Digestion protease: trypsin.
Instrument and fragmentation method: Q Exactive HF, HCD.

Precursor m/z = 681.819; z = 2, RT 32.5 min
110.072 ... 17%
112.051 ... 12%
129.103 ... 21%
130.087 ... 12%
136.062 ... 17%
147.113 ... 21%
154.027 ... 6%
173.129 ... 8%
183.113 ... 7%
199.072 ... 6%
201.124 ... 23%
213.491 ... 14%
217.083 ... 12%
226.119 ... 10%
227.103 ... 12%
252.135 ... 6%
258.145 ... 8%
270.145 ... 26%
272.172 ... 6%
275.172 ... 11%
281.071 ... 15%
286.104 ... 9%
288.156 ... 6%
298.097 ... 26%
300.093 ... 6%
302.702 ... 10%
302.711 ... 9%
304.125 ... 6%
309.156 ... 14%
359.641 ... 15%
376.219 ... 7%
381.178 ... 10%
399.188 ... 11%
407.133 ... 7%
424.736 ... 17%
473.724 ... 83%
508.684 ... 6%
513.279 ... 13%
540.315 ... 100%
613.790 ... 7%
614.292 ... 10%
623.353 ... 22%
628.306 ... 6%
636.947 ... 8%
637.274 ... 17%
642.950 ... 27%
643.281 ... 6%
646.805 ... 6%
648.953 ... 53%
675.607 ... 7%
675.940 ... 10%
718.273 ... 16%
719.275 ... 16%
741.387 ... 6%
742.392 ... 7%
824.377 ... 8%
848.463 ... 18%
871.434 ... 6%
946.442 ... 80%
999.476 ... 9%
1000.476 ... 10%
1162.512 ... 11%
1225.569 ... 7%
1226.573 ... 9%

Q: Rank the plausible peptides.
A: LSSEPQT(+79.97)PPAQK
Confidence in the match: 99%

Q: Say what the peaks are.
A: 540.315 [y5], 473.724 [y8++], 946.442 [y8], 270.145 [b3-H2O], 201.124 [b2], 623.353 [y6-H3PO4], 147.113 [y1], 129.103 [y1-H2O], 848.463 [y8-H3PO4], 424.736 [y8-H3PO4++], 227.103 [EP internal], 130.087 [y1-NH3], 217.083 [SE internal], 399.188 [b4-H2O], 1162.512 [y10], 275.172 [y2], 226.119 [PQ internal], 258.145 [y2-NH3], 173.129 [a2], 407.133 [PQT(+79.97) internal], 183.113 [b2-H2O], 199.072 [SE-H2O internal], 288.156 [b3]

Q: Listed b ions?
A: b2 and b3.

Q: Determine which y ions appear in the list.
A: y1, y2, y5, y8 and y10.

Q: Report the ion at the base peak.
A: The peak at m/z 540.315 is y5: the last 5 residues (PPAQK), charge 1+.